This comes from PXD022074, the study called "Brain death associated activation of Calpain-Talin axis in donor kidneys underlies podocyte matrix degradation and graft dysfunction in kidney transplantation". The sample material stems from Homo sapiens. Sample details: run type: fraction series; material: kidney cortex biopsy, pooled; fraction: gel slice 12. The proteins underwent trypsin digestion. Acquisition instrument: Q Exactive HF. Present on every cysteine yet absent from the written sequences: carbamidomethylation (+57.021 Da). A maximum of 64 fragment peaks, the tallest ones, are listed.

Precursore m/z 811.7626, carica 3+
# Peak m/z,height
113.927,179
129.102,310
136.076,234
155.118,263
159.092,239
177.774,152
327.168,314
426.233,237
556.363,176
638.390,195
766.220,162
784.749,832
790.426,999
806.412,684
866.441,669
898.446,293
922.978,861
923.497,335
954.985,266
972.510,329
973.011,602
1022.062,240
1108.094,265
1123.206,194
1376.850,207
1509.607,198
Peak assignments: 790.43 is prec-CH4SO³⁺; 327.17 is b3; 898.45 is y16²⁺; 954.99 is y17²⁺; 155.12 is b1; 159.09 is Imm-W; 426.23 is b4; 638.39 is b6
Possible identities:
  (+26)-KGDVVIVLTGWRPGSGFTNTM(ox)R | less likely, 25%
  (+26)-KGDVVIVLTGWRP(ox)GSGFTNTMR | less likely, 5%
Same sequence; the site is what is uncertain.
Observed mass: 2432.266 Da